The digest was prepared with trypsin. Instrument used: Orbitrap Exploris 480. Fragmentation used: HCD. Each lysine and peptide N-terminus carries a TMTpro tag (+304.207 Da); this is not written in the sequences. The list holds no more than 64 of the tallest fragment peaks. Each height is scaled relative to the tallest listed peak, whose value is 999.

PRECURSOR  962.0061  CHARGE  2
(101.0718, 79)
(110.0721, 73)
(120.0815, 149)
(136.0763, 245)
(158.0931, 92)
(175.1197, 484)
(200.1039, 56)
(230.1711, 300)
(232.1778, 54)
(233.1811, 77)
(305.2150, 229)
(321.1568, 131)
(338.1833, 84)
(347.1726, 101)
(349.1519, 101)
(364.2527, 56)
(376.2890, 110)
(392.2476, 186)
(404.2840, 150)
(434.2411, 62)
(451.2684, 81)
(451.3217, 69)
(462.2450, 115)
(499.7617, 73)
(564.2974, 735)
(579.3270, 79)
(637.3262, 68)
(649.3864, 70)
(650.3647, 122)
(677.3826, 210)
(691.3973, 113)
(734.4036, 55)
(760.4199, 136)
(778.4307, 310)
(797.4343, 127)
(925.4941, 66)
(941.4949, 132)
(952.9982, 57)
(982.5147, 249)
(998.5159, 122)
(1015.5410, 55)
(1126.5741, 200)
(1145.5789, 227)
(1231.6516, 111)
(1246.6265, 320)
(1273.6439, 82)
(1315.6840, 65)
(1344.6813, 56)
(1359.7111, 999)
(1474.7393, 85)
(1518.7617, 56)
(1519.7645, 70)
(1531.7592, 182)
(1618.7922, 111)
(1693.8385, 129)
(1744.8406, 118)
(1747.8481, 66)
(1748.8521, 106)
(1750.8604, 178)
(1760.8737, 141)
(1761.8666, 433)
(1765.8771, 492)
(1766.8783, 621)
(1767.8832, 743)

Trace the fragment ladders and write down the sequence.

With a charge of 2+, the precursor at m/z 962.0061 amounts to 1921.998 Da as a neutral molecule.

Here is the y series, read from the C-terminus and starting from water plus a proton (19.018):
y1 175.1197: +156.1019 = R
y2 338.1833: +163.0636 = Y
y3 451.2684: +113.0851 = L/I
y4 579.3270: +128.0586 = Q
y5 650.3647: +71.0377 = A
y6 797.4343: +147.0696 = F
y7 925.4941: +128.0598 = Q
y8 982.5147: +57.0206 = G
y9 1145.5789: +163.0642 = Y
y10 1246.6265: +101.0476 = T
y11 1359.7111: +113.0846 = L/I
y12 1474.7393: +115.0282 = D
y13 1531.7592: +57.0199 = G
From: last y ion; to: whole peptide (MH+); difference: 391.25 = S with the terminal +304.21

b series from the N-terminal end, starting value H+ (1.007):
b1 392.2476: +391.2403 = S with the terminal +304.21
b3 564.2974: +172.0498 = possibly D + G
b4 677.3826: +113.0852 = L/I
b5 778.4307: +101.0481 = T
b6 941.4949: +163.0642 = Y
b7 998.5159: +57.0210 = G
b8 1126.5741: +128.0582 = Q
b9 1273.6439: +147.0698 = F
b10 1344.6813: +71.0374 = A

Peptide match SGDITYGQFAQLYR; calc. mass 1921.986 Da. These steps cannot tell L from I.

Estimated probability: 99%
Interpreted peaks: y1 (175.1197), y2 (338.1833), y3 (451.2684), y4 (579.3270), y5 (650.3647), y6 (797.4343), y7 (925.4941), y8 (982.5147), y9 (1145.5789), y10 (1246.6265), y11 (1359.7111), y12 (1474.7393), y13 (1531.7592), b1 (392.2476), b3 (564.2974), b4 (677.3826), b5 (778.4307), b6 (941.4949), b7 (998.5159), b8 (1126.5741), b9 (1273.6439), b10 (1344.6813), y1-NH3 (158.0931), y2-NH3 (321.1568), y3-NH3 (434.2411), b5-H2O (760.4199), a1 (364.2527), a4 (649.3864), prec-H2O^2+ (952.9982), int. AQ (200.1039), int. QFA (347.1726), int. YGQ (349.1519), immonium Q (101.0718), immonium F (120.0815), immonium Y (136.0763), tag ion (305.2150)